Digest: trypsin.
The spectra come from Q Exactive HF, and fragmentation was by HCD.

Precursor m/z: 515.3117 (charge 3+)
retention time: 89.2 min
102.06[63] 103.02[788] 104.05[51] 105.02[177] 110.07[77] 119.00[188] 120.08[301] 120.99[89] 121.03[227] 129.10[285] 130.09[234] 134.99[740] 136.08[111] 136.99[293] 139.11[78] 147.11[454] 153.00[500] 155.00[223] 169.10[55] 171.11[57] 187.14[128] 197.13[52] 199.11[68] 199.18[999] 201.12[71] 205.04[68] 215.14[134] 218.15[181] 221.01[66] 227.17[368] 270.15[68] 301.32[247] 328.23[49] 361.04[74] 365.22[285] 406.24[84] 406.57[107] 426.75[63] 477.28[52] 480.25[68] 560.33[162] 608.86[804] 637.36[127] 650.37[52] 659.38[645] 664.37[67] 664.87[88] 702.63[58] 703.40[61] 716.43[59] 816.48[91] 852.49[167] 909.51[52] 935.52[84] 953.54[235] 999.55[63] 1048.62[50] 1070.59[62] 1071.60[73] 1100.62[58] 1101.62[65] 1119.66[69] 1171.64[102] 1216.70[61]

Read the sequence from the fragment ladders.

Converting the precursor at m/z 515.3117 (3+) to neutral mass gives 1542.913 Da.

y series, reading in from the C-terminus, initial value water plus a proton (19.018):
y1 147.11: +128.09 = K
y2 218.15: +71.04 = A
y3 365.22: +147.07 = F
y4 480.25: +115.03 = D
y? 935.52: +455.27 = an unresolved gap
y? 1048.62: +113.10 = L/I
y? 1119.66: +71.04 = A
y? 1216.70: +97.04 = P
From the last y ion up to MH+: 327.22 = an unresolved gap

b-ion series, N-terminus onward, starting at 1.007 (a proton):
b2 227.17: +226.16 = maybe L/I + L/I
b3 328.23: +101.06 = T

These singly charged ions give only part of the sequence: {226.16}TPAL{455.27}DFAK. Read L as L or I.

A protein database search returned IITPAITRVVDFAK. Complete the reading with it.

II accounts for the 226.16 gap (calc. 226.168).
TRVV accounts for the 455.27 gap (calc. 455.286).
The peptide's calculated mass is 1542.913 Da.

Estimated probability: 99%
Peak annotations: a2 = 199.18 | y11²⁺ = 608.86 | y12²⁺ = 659.38 | y1 = 147.11 | b2 = 227.17 | F immonium = 120.08 | y3 = 365.22 | y1-H2O = 129.10 | y1-NH3 = 130.09 | y2 = 218.15 | y10²⁺ = 560.33 | IT internal = 215.14 | IT-CO internal = 187.14 | y11³⁺ M+1 = 406.57 | y7-H2O = 816.48 | y11³⁺ = 406.24 | y8 = 935.52 | y2-NH3 = 201.12 | y10 = 1119.66 | TPA internal = 270.15 | TP internal = 199.11 | y4 = 480.25 | y11 = 1216.70 | TP-CO internal = 171.11 | PA internal = 169.10 | IT-H2O internal = 197.13 | y12-H2O²⁺ = 650.37 | y9 = 1048.62 | b3 = 328.23